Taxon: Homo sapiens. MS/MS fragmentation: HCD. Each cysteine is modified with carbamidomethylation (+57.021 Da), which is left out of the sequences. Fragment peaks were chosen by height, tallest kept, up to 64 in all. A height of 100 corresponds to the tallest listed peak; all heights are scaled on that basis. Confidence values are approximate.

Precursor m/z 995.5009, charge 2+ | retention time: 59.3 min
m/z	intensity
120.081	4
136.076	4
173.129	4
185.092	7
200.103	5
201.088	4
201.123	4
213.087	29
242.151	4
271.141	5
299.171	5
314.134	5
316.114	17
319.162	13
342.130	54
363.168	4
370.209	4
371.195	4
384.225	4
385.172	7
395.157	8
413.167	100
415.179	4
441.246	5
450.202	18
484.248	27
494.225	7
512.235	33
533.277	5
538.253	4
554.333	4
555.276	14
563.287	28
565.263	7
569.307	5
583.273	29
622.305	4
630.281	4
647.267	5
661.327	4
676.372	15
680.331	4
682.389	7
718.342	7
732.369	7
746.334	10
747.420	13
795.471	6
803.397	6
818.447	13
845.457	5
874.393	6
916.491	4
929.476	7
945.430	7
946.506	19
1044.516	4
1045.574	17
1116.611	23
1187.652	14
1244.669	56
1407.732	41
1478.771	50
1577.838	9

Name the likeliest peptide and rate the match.
PDEAVAYGAAVQAAILMGDK
Chance of being right: 0.99

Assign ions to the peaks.
413.167,b4
1244.669,y13
342.130,b3
1478.771,y15
1407.732,y14
512.235,b5
213.087,b2
583.273,b6
563.287,y5
1116.611,y11
946.506,y9
450.202,y4
1045.574,y10
316.114,internal-DEA
676.372,y6
555.276,a6
1187.652,y12
319.162,y3
818.447,y8
746.334,b7
1577.838,y16
395.157,b4-H2O
718.342,a7
185.092,a2
929.476,y9-NH3
494.225,b5-H2O
565.263,b6-H2O
385.172,a4
945.430,b10
874.393,b9
299.171,internal-AVQ
271.141,internal-QAA
200.103,internal-QA
314.134,a3
370.209,internal-AAVQ
201.088,internal-EA
384.225,internal-QAAI
136.076,Y immonium
242.151,internal-AVA
371.195,internal-EAVA
363.168,internal-AYGA

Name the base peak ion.
m/z 413.167, ion b4, the first 4 residues (PDEA), charge 1+.

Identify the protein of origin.
Heat shock 70 kDa protein 1-like (HSPA1L, P34931), residues 367 to 386; it is shared, with other genes numbering 2.

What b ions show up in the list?
b2, b3, b4, b5, b6, b7, b9 and b10.